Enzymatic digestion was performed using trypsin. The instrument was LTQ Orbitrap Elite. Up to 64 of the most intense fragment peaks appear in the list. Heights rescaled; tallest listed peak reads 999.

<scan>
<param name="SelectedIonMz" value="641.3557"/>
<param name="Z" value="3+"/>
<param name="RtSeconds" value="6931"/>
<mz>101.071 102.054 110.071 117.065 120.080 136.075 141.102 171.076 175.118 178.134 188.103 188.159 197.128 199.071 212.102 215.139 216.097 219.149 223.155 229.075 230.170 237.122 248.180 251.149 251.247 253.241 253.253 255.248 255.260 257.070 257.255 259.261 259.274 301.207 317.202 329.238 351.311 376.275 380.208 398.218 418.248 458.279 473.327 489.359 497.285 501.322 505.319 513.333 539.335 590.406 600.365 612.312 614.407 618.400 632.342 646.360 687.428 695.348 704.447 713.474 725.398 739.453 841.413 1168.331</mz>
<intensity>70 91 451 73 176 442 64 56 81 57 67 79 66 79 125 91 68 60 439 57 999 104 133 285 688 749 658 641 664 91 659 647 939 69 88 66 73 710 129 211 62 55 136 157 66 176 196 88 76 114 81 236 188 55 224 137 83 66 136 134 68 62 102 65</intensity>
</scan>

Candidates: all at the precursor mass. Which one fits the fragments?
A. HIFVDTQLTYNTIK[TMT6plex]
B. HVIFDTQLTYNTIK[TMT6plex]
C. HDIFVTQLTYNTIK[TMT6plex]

(A)

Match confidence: 0.99
Identified fragments:
mz,ion
376.275,y1 +K[TMT6plex]
489.359,y2 +I
590.406,y3 +T
704.447,y4 +N
251.149,b2 +HI
398.218,b3 +F
497.285,b4 +V
612.312,b5 +D
841.413,b7 +TQ
687.428,y4-NH3
380.208,b3-H2O
695.348,b6-H2O
223.155,a2
101.071,immonium Q
110.071,immonium H
120.080,immonium F
136.075,immonium Y
230.170,intact tag